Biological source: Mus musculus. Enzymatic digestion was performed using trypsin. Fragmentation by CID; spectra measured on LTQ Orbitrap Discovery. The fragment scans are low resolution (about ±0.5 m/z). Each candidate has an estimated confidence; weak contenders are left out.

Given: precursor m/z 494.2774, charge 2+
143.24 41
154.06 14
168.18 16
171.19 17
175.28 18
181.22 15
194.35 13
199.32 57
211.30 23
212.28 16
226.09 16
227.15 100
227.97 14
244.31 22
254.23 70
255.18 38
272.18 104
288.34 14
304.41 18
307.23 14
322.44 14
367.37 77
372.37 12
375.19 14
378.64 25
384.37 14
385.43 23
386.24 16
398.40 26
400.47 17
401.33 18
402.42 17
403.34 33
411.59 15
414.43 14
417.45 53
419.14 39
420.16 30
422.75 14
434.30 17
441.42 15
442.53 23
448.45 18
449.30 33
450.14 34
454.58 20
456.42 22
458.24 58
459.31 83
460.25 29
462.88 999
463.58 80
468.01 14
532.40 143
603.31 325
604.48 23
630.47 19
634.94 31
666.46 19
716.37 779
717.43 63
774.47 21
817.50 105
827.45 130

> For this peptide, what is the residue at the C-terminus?
Residue: arginine (R).

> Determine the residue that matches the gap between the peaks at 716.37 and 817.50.
Here the gap is 101.13, a match for threonine (T) with its residue mass of 101.05.

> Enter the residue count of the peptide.
A total of 8 residues.

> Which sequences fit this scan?
(+57.02)-LTLADIER
ID confidence: probable, 85%

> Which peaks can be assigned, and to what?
[(532.40, "y4"), (603.31, "y5"), (716.37, "y6"), (817.50, "y7"), (272.18, "b2"), (456.42, "b4"), (254.23, "b2-H2O"), (367.37, "b3-H2O"), (143.24, "a1"), (244.31, "a2"), (604.48, "y5 iso1"), (717.43, "y6 iso1")]

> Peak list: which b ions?
b2 and b4.

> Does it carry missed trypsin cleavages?
There are none.

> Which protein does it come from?
Electrogenic aspartate/glutamate antiporter SLC25A12, mitochondrial (Slc25a12, Q8BH59), residues 284 to 291.

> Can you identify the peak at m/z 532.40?
Peak m/z 532.40 -> y4: the last 4 residues (DIER), charge 1+.